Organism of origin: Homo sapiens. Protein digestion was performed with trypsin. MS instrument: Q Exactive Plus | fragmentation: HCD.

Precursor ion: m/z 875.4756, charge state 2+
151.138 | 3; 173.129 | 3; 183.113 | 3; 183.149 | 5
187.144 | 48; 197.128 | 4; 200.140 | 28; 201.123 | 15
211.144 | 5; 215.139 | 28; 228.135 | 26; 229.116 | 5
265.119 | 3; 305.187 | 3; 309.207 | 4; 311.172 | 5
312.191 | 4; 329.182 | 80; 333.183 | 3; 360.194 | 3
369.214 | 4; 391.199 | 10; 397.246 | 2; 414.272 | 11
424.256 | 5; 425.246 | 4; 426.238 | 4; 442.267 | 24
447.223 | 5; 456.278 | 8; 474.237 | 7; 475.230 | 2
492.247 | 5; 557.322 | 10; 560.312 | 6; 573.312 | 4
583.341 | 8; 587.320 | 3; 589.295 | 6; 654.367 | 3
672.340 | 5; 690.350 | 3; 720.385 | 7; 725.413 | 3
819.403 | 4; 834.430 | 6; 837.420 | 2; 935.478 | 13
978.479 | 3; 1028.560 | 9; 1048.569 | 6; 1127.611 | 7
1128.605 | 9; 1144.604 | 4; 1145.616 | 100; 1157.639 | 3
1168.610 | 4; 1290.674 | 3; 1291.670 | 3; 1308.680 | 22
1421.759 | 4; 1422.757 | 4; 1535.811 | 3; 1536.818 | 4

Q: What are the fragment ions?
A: y1 151.138; y3 309.207; y4 456.278; y5 557.322; y6 720.385; y7 834.430; y8 935.478; y9 1048.569; y10 1145.616; y10(2+) 573.312; y11 1308.680; y12 1421.759; y13 1535.811; b2 215.139; b3 329.182; b4 442.267; y10-18 1127.611; y11-18 1290.674; b2-18 197.128; b3-18 311.172; b4-18 424.256; b5-18 587.320; a2 187.144; a4 414.272; int(PL-28) 183.149; int(IN-28) 200.140; int(PL) 211.144; int(IN) 228.135; int(YT) 265.119; int(PLT) 312.191; int(NLY) 391.199; int(PLTN) 426.238; int(LTNY) 492.247; int(PLTNY) 589.295; int(PLTNYT) 690.350; y10-18 M+1 1128.605; y11-18 M+1 1291.670; y12 M+1 1422.757; y13 M+1 1536.818

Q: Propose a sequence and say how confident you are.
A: {"TINLYPLTNYTFGTK[+4.0251]": "99%"}

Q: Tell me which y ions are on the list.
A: y1, y3, y4, y5, y6, y7, y8, y9, y10, y11, y12 and y13.

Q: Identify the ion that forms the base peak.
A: The peak at m/z 1145.616 comes from y10, that is, the last 10 residues (PLTNYTFGTK), charge 1+.